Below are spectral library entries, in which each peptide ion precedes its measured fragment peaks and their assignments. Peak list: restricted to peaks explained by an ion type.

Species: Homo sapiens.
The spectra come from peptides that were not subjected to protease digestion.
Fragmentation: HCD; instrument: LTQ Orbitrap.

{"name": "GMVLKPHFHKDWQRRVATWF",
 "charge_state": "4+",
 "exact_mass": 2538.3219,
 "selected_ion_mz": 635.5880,
 "m_z": [1085.588,1070.057,1006.011,997.500,957.485,888.955,815.421,784.426,751.737,751.403,747.395,746.891,713.708,671.010,638.658,625.332,288.137,242.185,235.118,189.069,166.086,161.074,159.091,120.080,110.071],
 "i": [104,96,999,93,205,401,322,241,255,163,141,140,249,717,226,476,191,128,209,373,85,456,157,320,288],
 "label": ["b18-H2O++","y16++","y15++","y15-NH3++","y14++","y13++","y12++","y18+++","y17+++ 13C","y17+++","y11++ 13C","y11++","y16+++","y15+++","y14+++","y9++","b3","int. LK","int. PH","b2","y1","a2","imm(W)","imm(F)","imm(H)"]}
Confidence: very high, 99%

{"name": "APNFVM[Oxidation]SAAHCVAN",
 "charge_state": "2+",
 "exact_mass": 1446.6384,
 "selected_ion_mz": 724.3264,
 "m_z": [919.378,905.422,772.338,614.271,573.245,543.231,521.742,430.209,402.212,359.169,283.139,169.097,141.102,133.060,120.080,110.071],
 "i": [177,144,158,147,350,206,278,257,335,344,244,297,426,216,698,999],
 "label": ["y9","b9","y8","y6","b11++","y5","b10++","b4","a4","int. PNF","b3","b2","a2","y1","imm(F)","imm(H)"]}
Confidence: very high, 99%